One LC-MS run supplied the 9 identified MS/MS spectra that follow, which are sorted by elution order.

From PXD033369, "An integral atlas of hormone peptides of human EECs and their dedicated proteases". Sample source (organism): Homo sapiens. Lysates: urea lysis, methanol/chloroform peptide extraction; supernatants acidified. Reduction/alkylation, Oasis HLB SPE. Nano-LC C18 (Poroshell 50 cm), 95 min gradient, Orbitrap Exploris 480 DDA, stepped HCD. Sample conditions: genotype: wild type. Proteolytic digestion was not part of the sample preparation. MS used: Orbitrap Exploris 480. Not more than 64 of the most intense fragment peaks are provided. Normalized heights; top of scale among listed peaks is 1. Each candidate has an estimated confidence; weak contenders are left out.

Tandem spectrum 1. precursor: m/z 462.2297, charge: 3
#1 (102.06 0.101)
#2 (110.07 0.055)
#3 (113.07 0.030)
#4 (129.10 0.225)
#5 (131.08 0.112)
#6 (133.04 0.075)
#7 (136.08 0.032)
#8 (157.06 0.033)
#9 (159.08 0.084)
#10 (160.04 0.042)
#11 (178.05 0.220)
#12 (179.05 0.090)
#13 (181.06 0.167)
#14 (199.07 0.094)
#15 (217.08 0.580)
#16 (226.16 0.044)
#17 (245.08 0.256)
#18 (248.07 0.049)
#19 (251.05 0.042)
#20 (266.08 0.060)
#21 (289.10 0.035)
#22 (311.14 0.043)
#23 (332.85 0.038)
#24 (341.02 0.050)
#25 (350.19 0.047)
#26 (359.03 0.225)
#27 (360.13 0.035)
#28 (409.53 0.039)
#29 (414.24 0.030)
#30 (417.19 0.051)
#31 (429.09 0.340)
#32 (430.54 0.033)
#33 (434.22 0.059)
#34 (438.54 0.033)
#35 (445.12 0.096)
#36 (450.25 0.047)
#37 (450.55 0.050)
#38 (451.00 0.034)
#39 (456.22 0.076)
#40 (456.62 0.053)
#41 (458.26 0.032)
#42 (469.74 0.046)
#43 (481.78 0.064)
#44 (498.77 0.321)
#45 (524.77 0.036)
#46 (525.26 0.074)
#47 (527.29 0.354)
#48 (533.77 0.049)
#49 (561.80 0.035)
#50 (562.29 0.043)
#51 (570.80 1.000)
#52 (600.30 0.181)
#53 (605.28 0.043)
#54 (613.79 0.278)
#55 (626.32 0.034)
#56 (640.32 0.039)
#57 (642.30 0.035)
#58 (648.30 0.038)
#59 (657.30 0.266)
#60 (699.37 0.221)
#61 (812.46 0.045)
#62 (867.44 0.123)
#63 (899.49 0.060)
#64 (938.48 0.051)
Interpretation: DESGPSIVHRKC[Carbamidomethyl] - very high, 99%
Ions assigned:
* 570.80 = y10(2+)
* 217.08 = a2
* 527.29 = y9(2+)
* 498.77 = y8(2+)
* 245.08 = b2
* 699.37 = y5
* 600.30 = y4
* 102.06 = Imm-E
* 179.05 = y1
* 456.22 = parent-18(3+)
* 133.04 = Imm-C(cam)
* 899.49 = y7
* 110.07 = Imm-H
* 350.19 = y5(2+)
* 450.25 = y7(2+)
* 812.46 = y6
* 561.80 = y10-18(2+)
* 626.32 = y11-18(2+)

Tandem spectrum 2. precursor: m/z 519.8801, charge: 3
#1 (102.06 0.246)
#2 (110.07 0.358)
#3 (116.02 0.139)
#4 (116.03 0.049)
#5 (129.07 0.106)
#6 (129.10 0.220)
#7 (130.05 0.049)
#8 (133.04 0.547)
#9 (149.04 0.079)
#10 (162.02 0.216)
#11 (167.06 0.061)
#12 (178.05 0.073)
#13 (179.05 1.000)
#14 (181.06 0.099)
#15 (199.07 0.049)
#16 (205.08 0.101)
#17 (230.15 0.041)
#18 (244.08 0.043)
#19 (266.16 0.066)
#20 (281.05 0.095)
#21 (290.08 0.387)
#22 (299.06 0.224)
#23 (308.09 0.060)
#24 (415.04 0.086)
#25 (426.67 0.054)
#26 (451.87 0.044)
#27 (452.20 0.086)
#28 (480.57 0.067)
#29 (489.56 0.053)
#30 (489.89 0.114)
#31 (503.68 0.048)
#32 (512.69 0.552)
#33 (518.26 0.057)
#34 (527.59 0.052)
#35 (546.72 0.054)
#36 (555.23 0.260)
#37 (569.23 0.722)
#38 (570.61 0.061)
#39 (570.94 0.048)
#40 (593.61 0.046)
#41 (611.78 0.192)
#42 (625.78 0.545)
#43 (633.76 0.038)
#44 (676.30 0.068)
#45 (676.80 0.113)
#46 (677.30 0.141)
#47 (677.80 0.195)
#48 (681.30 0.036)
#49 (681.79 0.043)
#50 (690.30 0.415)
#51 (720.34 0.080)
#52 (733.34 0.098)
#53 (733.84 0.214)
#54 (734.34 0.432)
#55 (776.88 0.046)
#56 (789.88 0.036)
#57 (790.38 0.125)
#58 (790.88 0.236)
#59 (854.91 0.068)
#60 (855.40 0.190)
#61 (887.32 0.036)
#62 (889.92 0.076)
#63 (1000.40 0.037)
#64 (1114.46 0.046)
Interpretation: HKEC[Carbamidomethyl]C[Carbamidomethyl]HGDLLEC[Carbamidomethyl] - very high, 99%
Ions assigned:
* 179.05 = y1
* 569.23 = b9(2+)
* 512.69 = b8(2+)
* 133.04 = Imm-C(cam)
* 625.78 = b10(2+)
* 690.30 = b11(2+)
* 290.08 = y2-18
* 110.07 = Imm-H
* 555.23 = b4
* 102.06 = Imm-E
* 266.16 = b2
* 308.09 = y2
* 426.67 = b6(2+)
* 503.68 = b8-18(2+)
* 681.79 = b11-17(2+)
* 681.30 = b11-18(2+)

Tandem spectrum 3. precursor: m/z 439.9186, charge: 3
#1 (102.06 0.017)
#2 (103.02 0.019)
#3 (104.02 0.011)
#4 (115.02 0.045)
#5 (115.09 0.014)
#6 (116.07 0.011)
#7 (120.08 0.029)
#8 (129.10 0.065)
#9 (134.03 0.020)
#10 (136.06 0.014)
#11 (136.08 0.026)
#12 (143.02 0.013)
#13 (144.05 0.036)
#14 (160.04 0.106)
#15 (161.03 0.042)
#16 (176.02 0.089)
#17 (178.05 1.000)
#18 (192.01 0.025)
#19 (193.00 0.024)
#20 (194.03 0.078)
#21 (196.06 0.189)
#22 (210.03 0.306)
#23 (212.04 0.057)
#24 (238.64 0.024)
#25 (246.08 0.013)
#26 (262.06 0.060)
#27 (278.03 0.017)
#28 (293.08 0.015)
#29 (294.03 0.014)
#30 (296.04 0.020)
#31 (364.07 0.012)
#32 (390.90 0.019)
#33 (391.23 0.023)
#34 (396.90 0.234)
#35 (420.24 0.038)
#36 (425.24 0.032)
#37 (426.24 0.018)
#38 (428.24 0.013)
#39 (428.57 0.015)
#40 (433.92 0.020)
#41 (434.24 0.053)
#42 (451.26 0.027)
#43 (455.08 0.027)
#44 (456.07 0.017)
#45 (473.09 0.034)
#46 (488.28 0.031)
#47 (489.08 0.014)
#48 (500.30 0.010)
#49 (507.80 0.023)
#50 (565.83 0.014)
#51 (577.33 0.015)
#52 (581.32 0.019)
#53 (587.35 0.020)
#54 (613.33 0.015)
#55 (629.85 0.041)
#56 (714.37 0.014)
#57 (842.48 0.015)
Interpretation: RYRPGTVALRE - high, 90%
Ions assigned:
* 434.24 = parent-17(3+)
* 488.28 = y4
* 451.26 = b8(2+)
* 136.08 = Imm-Y
* 238.64 = b3(2+)
* 507.80 = b9(2+)
* 433.92 = parent-18(3+)
* 587.35 = y5
* 581.32 = y10(2+)
* 102.06 = Imm-E
* 613.33 = b5-17
* 842.48 = y8
* 577.33 = b10-17(2+)
* 714.37 = b6-17

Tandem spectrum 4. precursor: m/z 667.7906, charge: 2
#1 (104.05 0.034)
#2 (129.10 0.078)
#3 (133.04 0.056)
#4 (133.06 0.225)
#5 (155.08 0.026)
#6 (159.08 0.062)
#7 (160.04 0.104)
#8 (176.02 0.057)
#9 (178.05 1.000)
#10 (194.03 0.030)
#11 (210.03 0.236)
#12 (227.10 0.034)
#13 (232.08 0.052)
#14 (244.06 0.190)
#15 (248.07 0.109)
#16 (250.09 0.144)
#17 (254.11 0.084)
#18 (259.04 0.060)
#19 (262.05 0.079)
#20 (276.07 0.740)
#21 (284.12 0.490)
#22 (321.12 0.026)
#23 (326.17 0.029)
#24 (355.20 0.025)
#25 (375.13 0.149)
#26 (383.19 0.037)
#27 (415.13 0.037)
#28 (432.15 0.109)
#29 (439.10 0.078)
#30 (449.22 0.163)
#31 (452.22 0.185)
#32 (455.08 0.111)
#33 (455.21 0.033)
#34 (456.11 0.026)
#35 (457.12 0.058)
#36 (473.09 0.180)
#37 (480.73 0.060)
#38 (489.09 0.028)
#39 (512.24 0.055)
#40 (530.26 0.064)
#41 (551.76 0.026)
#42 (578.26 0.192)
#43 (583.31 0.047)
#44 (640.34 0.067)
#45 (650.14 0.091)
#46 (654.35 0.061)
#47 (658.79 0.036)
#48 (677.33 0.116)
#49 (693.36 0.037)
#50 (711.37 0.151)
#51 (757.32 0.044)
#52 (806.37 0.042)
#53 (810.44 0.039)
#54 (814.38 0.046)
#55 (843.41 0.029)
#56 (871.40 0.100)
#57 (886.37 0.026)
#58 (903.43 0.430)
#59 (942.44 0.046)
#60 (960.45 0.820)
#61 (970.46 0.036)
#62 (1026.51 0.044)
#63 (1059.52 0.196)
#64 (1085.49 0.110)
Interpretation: DC[Carbamidomethyl]VGPEVEKAC[Carbamidomethyl]A - very high, 99%
Ions assigned:
* 960.45 = y9
* 276.07 = b2
* 284.12 = internal GPE
* 903.43 = y8
* 1059.52 = y10
* 578.26 = y5
* 452.22 = y8(2+)
* 449.22 = y4
* 375.13 = b3
* 250.09 = y2
* 677.33 = y6
* 1085.49 = b10
* 432.15 = b4
* 248.07 = a2
* 530.26 = y10(2+)
* 654.35 = internal PEVEKA
* 480.73 = y9(2+)
* 133.04 = Imm-C(cam)
* 232.08 = y2-18
* 583.31 = internal PEVEK
* 942.44 = y9-18
* 757.32 = b7
* 806.37 = y7
* 383.19 = internal VGPE
* 227.10 = internal PE
* 455.21 = internal PEVE
* 326.17 = internal PEV
* 321.12 = y3
* 155.08 = internal GP
* 886.37 = b8

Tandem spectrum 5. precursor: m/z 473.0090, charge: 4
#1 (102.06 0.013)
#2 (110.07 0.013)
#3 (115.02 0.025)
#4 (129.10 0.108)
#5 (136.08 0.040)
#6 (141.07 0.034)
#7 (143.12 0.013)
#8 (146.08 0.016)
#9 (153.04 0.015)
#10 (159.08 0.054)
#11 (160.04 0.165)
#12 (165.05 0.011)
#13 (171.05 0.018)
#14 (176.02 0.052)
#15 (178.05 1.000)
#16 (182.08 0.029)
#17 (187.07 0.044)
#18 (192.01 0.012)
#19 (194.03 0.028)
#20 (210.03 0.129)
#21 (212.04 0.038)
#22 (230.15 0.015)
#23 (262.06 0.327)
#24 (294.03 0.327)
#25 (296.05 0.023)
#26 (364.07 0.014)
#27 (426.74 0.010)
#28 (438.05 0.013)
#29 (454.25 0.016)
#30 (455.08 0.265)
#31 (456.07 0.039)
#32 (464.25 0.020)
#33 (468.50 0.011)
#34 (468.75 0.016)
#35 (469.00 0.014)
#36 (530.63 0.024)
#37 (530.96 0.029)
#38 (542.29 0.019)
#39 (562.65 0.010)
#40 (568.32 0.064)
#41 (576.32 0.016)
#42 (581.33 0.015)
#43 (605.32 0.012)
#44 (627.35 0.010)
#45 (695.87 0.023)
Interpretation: GELAKHAVSEGTKAVTKY - high, 90%
Ions assigned:
* 568.32 = y16(3+)
* 159.08 = a2
* 187.07 = b2
* 136.08 = Imm-Y
* 530.96 = y15(3+) 13C
* 182.08 = y1
* 530.63 = y15(3+)
* 695.87 = y13(2+)
* 464.25 = y13(3+)
* 542.29 = y10(2+)
* 468.75 = parent-17(4+)
* 581.33 = y5
* 469.00 = parent-17(4+) 13C
* 102.06 = Imm-E
* 110.07 = Imm-H
* 468.50 = parent-18(4+)

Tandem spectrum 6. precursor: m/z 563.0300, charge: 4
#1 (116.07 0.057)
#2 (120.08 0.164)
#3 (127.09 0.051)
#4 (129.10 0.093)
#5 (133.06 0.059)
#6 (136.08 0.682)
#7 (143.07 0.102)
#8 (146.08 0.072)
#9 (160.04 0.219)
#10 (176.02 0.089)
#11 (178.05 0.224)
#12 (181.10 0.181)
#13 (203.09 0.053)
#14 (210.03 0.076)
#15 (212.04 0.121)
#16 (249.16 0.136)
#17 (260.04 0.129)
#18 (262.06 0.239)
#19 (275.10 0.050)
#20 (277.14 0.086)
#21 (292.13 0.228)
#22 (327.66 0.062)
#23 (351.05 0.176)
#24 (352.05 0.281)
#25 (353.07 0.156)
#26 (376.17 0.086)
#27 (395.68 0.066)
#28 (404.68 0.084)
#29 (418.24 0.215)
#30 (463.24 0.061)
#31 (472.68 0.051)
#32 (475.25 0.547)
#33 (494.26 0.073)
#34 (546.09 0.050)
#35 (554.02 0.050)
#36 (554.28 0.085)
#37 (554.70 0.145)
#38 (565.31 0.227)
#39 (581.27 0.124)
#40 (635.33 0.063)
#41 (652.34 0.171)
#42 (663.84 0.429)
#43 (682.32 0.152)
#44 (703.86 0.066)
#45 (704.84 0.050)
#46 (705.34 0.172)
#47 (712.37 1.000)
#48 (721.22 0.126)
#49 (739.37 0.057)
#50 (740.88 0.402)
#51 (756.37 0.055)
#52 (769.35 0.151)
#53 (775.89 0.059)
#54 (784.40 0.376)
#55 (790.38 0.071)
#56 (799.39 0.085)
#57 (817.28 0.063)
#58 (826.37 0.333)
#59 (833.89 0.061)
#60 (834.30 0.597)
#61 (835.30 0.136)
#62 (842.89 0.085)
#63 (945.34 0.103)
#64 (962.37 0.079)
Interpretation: SSRSYTSGPGSRISSSSFSRVG - high, 90%
Ions assigned:
* 712.37 = y14(2+)
* 136.08 = Imm-Y
* 475.25 = y14(3+)
* 663.84 = y13(2+)
* 740.88 = y15(2+)
* 784.40 = y16(2+)
* 826.37 = b8
* 565.31 = y5
* 418.24 = y4
* 652.34 = y6
* 120.08 = Imm-F
* 682.32 = b6
* 769.35 = b7
* 581.27 = b5
* 376.17 = b7-18(2+)
* 842.89 = b17(2+)
* 799.39 = b16(2+)
* 404.68 = b8-18(2+)
* 494.26 = y15(3+)
* 790.38 = b16-18(2+)
* 703.86 = y14-17(2+)
* 635.33 = y12(2+)
* 833.89 = b17-18(2+)
* 739.37 = y7

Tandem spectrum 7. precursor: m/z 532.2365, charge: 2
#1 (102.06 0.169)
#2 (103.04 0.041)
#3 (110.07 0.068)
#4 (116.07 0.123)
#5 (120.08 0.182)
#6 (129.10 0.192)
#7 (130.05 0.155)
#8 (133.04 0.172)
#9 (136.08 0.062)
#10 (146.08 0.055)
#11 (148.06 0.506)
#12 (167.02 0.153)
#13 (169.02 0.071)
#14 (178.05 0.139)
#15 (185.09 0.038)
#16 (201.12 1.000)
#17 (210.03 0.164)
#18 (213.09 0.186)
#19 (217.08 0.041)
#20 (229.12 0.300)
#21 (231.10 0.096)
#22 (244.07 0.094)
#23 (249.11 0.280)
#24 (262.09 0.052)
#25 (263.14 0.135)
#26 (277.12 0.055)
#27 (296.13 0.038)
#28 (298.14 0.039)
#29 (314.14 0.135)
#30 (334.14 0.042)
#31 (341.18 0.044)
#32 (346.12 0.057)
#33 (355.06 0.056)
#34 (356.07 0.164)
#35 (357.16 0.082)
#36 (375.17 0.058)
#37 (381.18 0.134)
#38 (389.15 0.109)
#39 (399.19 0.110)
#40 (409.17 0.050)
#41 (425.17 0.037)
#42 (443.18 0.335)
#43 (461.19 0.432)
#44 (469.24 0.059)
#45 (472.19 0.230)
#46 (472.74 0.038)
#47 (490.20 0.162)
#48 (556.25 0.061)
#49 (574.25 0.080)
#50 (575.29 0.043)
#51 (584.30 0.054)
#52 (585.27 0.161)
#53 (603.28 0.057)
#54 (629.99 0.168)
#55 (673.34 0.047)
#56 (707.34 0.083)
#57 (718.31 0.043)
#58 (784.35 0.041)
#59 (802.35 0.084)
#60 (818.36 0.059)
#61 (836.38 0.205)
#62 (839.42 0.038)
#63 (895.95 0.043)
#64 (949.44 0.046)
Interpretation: DIC[Carbamidomethyl]TLPDTE - very high, 99%
Ions assigned:
* 201.12 = a2
* 148.06 = y1
* 461.19 = y4
* 443.18 = y4-18
* 229.12 = b2
* 249.11 = y2
* 472.19 = b4-18
* 213.09 = internal PD
* 133.04 = Imm-C(cam)
* 102.06 = Imm-E
* 490.20 = b4
* 585.27 = b5-18
* 130.05 = y1-18
* 314.14 = internal PDT
* 389.15 = b3
* 231.10 = y2-18
* 244.07 = internal C[Carbamidomethyl]T-18
* 357.16 = internal IC[Carbamidomethyl]T-18
* 375.17 = internal IC[Carbamidomethyl]T
* 346.12 = y3-18
* 603.28 = b5
* 262.09 = internal C[Carbamidomethyl]T
* 575.29 = a5
* 217.08 = internal DT
* 185.09 = internal PD-28
* 296.13 = internal PDT-18

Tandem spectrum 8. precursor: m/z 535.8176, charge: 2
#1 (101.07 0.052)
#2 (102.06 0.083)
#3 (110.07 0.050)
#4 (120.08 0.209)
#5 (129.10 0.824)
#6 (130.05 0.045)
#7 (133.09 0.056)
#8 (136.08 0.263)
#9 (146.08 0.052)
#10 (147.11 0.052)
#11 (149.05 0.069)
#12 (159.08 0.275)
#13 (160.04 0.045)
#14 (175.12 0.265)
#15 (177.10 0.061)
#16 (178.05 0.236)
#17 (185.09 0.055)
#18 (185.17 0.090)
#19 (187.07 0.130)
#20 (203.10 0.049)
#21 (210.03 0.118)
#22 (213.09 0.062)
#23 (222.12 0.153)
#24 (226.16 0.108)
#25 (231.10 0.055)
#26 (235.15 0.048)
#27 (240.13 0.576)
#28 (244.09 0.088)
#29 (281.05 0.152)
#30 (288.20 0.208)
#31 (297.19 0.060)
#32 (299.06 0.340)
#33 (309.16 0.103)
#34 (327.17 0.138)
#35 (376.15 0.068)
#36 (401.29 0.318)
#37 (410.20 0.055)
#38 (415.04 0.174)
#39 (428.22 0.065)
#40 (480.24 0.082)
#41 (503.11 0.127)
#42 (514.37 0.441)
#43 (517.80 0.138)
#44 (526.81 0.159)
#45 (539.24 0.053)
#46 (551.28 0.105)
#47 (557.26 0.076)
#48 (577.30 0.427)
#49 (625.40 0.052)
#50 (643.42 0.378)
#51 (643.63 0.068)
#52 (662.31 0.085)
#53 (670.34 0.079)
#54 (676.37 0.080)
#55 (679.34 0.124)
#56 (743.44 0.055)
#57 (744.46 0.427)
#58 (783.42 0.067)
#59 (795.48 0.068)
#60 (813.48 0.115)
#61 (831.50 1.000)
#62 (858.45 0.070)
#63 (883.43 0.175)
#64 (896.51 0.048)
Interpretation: [Gln->pyro-Glu]-QKSTELLIR - very high, 99%
Ions assigned:
* 831.50 = y7
* 240.13 = b2
* 514.37 = y4
* 744.46 = y6
* 643.42 = y5
* 401.29 = y3
* 175.12 = y1
* 288.20 = y2
* 526.81 = parent-18(2+)
* 222.12 = b2-18
* 327.17 = b3
* 813.48 = y7-18
* 309.16 = b3-18
* 102.06 = Imm-E
* 670.34 = b6
* 557.26 = b5
* 783.42 = b7
* 428.22 = b4
* 213.09 = internal TE-18
* 410.20 = b4-18
* 231.10 = internal TE
* 539.24 = b5-18
* 625.40 = y5-18
* 101.07 = Imm-Q
* 203.10 = internal TE-28
* 896.51 = b8

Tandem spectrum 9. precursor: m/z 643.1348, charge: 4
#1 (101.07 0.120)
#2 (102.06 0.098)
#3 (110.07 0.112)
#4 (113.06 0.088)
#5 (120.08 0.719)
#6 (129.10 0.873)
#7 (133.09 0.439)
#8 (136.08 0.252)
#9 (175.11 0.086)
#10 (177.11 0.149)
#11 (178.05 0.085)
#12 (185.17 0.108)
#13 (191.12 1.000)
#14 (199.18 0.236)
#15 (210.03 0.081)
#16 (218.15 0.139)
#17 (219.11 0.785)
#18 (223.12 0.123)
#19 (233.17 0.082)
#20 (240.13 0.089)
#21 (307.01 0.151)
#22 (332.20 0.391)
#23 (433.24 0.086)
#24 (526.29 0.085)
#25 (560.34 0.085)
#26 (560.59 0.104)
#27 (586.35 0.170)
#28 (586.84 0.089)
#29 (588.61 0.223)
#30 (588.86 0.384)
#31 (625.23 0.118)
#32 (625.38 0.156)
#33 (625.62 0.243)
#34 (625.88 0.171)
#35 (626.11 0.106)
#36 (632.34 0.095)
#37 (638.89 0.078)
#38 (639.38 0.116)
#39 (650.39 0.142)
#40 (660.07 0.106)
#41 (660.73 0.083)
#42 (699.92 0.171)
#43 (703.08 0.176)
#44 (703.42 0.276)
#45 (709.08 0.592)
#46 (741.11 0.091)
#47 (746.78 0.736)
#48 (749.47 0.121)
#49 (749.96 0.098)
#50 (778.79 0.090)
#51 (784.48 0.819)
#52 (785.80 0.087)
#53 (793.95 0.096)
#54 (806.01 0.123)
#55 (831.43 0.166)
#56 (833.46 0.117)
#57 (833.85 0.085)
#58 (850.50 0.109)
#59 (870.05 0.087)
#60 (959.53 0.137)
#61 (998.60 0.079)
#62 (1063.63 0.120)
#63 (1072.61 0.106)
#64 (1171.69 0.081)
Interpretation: AFLIEEQKIVVKVLKAQAQSQKA - very high, 99%
Ions assigned:
* 191.12 = a2
* 784.48 = y21(3+)
* 219.11 = b2
* 746.78 = y20(3+)
* 120.08 = Imm-F
* 709.08 = y19(3+)
* 332.20 = b3
* 588.86 = y21(4+) 13C
* 588.61 = y21(4+)
* 699.92 = b12(2+)
* 586.35 = b10(2+)
* 831.43 = b7
* 625.38 = y22(4+)
* 650.39 = y12(2+)
* 218.15 = y2
* 959.53 = b8
* 806.01 = b14(2+)
* 749.47 = b13(2+)
* 101.07 = Imm-Q
* 1072.61 = b9
* 560.59 = y20(4+) 13C
* 102.06 = Imm-E
* 632.34 = y6
* 870.05 = b15(2+)
* 433.24 = y4
* 560.34 = y20(4+)
* 1171.69 = b10
* 998.60 = y18(2+)
* 638.89 = parent-17(4+)